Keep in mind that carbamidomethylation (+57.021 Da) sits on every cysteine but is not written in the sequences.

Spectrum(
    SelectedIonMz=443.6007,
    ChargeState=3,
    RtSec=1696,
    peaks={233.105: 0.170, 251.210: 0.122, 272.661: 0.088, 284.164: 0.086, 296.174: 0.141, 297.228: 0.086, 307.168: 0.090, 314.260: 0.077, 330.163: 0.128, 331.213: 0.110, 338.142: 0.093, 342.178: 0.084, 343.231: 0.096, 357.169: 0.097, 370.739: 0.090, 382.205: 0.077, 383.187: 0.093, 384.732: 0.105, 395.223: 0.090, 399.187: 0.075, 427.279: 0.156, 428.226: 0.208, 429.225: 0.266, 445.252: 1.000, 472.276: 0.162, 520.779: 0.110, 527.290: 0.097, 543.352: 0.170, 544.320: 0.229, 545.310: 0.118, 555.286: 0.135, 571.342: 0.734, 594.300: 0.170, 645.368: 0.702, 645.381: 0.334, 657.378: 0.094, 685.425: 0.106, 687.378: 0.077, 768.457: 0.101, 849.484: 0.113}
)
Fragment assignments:
- y3, 331.21
- y4, 445.25
- y5, 544.32
- y5 2+, 272.66
- y6, 645.37
- b3, 343.23
- b4, 472.28
- b5, 571.34
- y4-NH3, 428.23
- y5-NH3, 527.29
- b7-NH3, 768.46
- b7-NH3 2+, 384.73
- a5, 543.35
Shortlist:
#1 KITEVITVNGVR, firm, 99%
Modified residues: none; Formula: C58H105N17O18; Calculated mass: 1327.7823 Da; Matched intensity: 54%; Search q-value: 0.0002; Protein's organism: Caulobacter vibrioides; Precursor neutral mass: 1327.780 Da

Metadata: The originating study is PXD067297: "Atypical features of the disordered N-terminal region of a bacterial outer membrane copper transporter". The biological source of the sample is Caulobacter vibrioides NA1000. Sample conditions: strain: NA1000; medium: PYE. The enzyme used for digestion was trypsin. Source instrument: timsTOF Pro.